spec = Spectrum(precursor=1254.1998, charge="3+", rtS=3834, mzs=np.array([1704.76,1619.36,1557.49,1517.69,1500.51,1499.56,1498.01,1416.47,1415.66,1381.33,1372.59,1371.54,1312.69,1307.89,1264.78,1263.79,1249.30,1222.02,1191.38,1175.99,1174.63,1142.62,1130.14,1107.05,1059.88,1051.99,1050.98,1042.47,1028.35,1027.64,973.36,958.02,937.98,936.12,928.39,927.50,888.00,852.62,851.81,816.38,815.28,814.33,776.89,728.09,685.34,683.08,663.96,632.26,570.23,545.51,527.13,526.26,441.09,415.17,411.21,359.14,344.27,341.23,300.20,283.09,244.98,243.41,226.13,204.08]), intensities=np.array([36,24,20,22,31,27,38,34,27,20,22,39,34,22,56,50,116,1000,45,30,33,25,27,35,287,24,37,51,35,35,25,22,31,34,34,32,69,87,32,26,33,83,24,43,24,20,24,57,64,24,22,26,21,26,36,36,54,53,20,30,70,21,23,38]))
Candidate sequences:
1. GPQQDSDSDDGEALGGNPM(ox)VAGFQDDVDIEDQTHGK - 99%
Monoisotopic mass: 3759.5714 Da
Mass error: +1.6 ppm
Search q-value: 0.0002
Protein match: Rab-like protein 6 (Rabl6, Q5U3K5)
Observed mass: 3759.578 Da
Residues the ladder does not order: G1-Q3, S6-L14, G15-N17, P18-V20, G22-F23, D25-V27, Q32-T33, G35-K36
Ion assignments:
- 1222.02: y23-17(2+)
- 1059.88: y19(2+)
- 852.62: y15(2+)
- 814.33: y7
- 888.00: y16(2+)
- 570.23: y5
- 341.23: y3
- 1042.47: y9
- 1371.54: y12
- 204.08: y2
- 411.21: b4
- 1028.35: b10-17
- 927.50: y8
- 1500.51: y13 isotope
- 283.09: b3
- 1499.56: y13
- 1415.66: b14
- 526.26: b5
- 685.34: y6
- 1372.59: y12 isotope

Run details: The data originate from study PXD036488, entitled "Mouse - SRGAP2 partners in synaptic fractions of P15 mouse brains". The sample originates from Mus musculus. Experimental condition: strain: Swiss; material: brain synaptic membrane fraction; time: postnatal day 15; extract: co-immunoprecipitation, on-bead tryptic digest. Digestion of the proteins employed trypsin. The instrument was Orbitrap Fusion, and the fragmentation method was HCD. Fragment m/z values are accurate only to about 0.5.